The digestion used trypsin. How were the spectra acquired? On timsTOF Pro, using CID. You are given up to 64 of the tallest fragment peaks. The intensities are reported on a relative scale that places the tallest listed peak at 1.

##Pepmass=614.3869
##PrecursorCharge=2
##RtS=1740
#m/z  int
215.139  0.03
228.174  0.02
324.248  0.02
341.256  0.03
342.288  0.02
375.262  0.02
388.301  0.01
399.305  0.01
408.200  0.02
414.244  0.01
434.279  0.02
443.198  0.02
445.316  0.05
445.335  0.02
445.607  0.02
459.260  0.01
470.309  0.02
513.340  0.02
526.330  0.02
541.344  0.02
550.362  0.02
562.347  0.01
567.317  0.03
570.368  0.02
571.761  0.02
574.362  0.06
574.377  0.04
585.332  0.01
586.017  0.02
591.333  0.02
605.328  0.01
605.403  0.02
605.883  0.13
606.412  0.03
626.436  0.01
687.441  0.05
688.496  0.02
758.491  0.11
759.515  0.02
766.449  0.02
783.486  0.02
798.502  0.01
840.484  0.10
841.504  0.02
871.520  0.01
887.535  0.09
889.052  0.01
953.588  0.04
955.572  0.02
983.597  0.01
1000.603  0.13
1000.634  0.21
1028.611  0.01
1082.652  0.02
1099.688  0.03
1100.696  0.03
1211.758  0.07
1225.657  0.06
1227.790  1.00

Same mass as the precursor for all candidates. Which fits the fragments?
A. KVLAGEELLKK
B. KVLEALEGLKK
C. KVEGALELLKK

The answer is B.

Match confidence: confident, 99%
Ion assignments:
- 228.174: b(2)
- 341.256: b(3)
- 388.301: y(3)
- 445.316: y(4)
- 470.309: b(4)
- 541.344: b(5)
- 574.362: y(5)
- 605.883: p-NH3++
- 687.441: y(6)
- 758.491: y(7)
- 766.449: b(7)-NH3
- 840.484: b(8)
- 887.535: y(8)
- 953.588: b(9)
- 983.597: y(9)-NH3
- 1000.603: y(9)
- 1082.652: y(10)-NH3
- 1099.688: y(10)
- 1100.696: y(10) 13C